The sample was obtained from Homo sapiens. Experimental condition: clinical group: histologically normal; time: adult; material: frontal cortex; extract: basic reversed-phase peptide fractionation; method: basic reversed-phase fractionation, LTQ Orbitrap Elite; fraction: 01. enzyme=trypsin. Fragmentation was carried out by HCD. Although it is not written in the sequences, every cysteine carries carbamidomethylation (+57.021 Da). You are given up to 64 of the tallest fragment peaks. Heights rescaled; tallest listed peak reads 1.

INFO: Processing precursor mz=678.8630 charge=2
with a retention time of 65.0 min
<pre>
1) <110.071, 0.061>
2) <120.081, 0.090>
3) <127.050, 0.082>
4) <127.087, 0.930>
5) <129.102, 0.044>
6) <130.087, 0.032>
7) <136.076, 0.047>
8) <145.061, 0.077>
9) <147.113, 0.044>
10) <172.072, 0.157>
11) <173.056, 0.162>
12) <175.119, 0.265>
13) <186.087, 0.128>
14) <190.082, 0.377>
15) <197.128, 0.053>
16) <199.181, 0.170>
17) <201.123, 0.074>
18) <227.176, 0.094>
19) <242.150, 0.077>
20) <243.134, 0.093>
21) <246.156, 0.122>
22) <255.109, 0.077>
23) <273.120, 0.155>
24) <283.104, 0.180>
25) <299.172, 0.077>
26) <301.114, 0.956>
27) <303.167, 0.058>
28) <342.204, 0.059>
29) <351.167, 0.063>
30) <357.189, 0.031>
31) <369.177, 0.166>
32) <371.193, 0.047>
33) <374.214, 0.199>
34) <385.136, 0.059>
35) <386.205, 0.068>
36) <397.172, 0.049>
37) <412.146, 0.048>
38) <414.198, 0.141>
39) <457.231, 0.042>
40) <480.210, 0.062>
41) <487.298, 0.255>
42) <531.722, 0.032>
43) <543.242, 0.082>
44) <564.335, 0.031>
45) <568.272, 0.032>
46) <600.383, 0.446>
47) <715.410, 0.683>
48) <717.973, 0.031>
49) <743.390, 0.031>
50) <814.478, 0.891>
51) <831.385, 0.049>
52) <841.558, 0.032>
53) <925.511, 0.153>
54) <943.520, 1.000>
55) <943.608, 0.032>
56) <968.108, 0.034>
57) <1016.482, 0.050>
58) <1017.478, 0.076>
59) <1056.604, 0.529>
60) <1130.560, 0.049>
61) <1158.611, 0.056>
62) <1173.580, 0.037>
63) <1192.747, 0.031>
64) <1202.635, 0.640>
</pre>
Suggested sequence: N(deam)GQLEVDIIQAR
Certainty: fairly confident
Other contenders: none
Modifications: deamidation on N1
Calculated mass: 1355.7045 Da
Share of listed intensity explained: 66%
Bond coverage: 10 of 11
Protein's organism: Homo sapiens
Observed mass: 1355.711 Da
Peak assignments:
m/z 175.119: y1
m/z 246.156: y2
m/z 374.214: y3
m/z 487.298: y4
m/z 600.383: y5
m/z 715.410: y6
m/z 814.478: y7
m/z 943.520: y8
m/z 1056.604: y9
m/z 173.056: b2
m/z 301.114: b3
m/z 414.198: b4
m/z 543.242: b5
m/z 357.189: y3-17
m/z 925.511: y8-18
m/z 283.104: b3-18
m/z 397.172: b4-17
m/z 145.061: a2
m/z 273.120: a3
m/z 386.205: a4
m/z 186.087: GQ internal
m/z 199.181: II-28 internal
m/z 227.176: II internal
m/z 242.150: QL internal
m/z 243.134: LE internal
m/z 299.172: GQL internal
m/z 342.204: LEV internal
m/z 371.193: QLE internal
m/z 457.231: LEVD internal